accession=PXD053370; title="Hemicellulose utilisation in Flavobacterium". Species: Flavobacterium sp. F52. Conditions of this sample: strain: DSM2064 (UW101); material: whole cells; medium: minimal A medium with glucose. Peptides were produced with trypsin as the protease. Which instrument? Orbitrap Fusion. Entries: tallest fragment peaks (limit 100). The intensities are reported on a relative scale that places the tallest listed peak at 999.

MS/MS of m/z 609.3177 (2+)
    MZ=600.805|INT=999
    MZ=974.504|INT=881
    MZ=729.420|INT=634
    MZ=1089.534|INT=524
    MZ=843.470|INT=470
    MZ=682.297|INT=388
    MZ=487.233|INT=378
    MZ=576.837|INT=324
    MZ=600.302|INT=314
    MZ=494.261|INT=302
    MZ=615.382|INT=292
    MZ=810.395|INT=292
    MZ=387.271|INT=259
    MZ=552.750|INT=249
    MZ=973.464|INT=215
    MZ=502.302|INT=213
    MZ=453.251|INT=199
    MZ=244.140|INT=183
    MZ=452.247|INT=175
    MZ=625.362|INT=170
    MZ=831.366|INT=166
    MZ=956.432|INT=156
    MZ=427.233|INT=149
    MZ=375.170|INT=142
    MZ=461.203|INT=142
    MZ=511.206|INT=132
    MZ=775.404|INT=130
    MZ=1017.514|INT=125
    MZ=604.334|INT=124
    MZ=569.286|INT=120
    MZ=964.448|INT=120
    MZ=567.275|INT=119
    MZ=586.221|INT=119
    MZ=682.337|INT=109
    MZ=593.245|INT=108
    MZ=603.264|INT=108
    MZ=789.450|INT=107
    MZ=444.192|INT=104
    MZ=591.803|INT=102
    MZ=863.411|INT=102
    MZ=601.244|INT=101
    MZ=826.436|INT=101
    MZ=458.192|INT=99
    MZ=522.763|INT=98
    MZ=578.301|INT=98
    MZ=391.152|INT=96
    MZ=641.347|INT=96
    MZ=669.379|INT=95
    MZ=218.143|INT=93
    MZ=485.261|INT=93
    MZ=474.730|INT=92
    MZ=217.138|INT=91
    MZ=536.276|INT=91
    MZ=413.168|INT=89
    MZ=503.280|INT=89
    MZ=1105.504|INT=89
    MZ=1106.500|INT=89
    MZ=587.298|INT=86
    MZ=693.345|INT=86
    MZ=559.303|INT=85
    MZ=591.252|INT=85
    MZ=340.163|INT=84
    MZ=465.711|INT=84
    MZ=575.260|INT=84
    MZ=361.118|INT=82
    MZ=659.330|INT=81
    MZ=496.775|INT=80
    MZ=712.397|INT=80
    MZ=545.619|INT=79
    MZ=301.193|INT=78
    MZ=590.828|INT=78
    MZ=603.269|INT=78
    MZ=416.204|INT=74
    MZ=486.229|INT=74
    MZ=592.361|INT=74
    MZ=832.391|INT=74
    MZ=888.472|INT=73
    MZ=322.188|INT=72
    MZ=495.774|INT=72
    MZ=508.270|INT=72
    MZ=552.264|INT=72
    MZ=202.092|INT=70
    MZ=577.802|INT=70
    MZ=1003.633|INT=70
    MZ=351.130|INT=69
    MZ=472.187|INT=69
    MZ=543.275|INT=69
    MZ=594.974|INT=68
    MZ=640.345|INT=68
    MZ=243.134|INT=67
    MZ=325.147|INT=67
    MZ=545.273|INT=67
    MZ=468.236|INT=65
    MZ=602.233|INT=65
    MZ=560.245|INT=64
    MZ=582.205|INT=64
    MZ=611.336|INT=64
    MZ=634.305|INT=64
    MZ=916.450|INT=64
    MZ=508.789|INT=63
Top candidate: KDMNNIDLVR
Posterior probability: 99%
Modified residues: none | Calculated monoisotopic mass: 1216.6234 Da | Explained intensity: 36% | Bond coverage: 7 of 9 | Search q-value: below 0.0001 | Neutral mass: 1216.621 Da | Residues the ladder does not order: L8-R10
Labelled peaks:
mz,ion
361.118,int(DMN)
375.170,b3
387.271,y3
472.187,b4-NH3
502.302,y4
545.273,y9 2+
575.260,a5
586.221,b5-NH3
600.805,parent-NH3 2+
603.264,b5
615.382,y5
712.397,y6-NH3
729.420,y6
826.436,y7-NH3
831.366,b7
843.470,y7
974.504,y8
1089.534,y9
Likely interfering peptide: LMYKDDFSAK, 2+, precursor 609.30. Ions: y4 452.247, y5 567.275, y7 810.395, y8 973.464